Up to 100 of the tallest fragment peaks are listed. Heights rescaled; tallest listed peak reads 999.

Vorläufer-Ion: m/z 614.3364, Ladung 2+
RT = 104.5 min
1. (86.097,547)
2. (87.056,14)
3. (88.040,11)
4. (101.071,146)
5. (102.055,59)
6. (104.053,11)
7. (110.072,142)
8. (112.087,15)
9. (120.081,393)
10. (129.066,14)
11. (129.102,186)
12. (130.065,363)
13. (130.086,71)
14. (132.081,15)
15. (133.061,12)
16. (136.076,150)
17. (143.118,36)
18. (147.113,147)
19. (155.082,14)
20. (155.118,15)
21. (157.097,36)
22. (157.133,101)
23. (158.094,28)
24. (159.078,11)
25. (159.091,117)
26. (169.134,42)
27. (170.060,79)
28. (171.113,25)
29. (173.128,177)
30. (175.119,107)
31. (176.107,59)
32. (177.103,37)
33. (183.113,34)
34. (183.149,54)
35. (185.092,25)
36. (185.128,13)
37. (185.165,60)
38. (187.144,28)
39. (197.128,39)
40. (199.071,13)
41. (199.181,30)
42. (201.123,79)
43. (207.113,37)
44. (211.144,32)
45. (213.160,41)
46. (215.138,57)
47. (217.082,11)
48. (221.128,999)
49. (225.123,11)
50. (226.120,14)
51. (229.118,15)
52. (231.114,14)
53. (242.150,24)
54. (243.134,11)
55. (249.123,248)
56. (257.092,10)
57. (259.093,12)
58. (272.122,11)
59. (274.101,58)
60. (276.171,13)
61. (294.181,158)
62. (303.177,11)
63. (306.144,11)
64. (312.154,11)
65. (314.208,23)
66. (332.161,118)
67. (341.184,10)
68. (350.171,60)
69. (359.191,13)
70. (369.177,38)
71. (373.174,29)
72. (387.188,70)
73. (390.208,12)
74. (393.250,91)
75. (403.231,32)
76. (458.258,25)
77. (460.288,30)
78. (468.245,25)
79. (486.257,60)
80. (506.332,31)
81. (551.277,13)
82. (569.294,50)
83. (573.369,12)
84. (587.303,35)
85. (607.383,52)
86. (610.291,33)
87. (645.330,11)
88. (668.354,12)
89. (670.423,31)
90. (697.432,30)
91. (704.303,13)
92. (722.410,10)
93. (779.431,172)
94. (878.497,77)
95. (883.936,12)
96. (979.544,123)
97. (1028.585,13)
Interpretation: TFTVGDTLVFK
Chance of being right: 99%
Chemical formula: C58H90N12O17
Identified fragments: 221.128 a2, 86.097 imm(L/I), 120.081 imm(F), 249.123 b2, 129.102 y1-H2O, 173.128 internal TV-CO, 779.431 y7, 294.181 y2, 147.113 y1, 979.544 y9, 332.161 b3-H2O, 393.250 y3, 201.123 internal TV, 878.497 y8, 130.086 y1-NH3, 387.188 internal GDTL, 185.165 internal LV-CO, 350.171 b3, 274.101 internal GDT, 215.138 internal TL, 607.383 y5, 213.160 internal LV, 197.128 internal TL-H2O, 157.097 internal VG, 183.113 internal TV-H2O, 506.332 y4, 373.174 internal TVGD, 187.144 internal TL-CO, 314.208 internal TLV, 231.114 b2-H2O, 199.071 internal DT-H2O, 276.171 y2-H2O, 217.082 internal DT, 88.040 imm(D), 272.122 internal VGD, 722.410 y6

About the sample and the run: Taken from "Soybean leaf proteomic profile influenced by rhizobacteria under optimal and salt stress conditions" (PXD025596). This sample is of Glycine max origin. Conditions of this sample: material: leaf; setting: growth chamber, vermiculite; time: 28 days after planting. The protease here was trypsin. Instrument used: Q Exactive HF.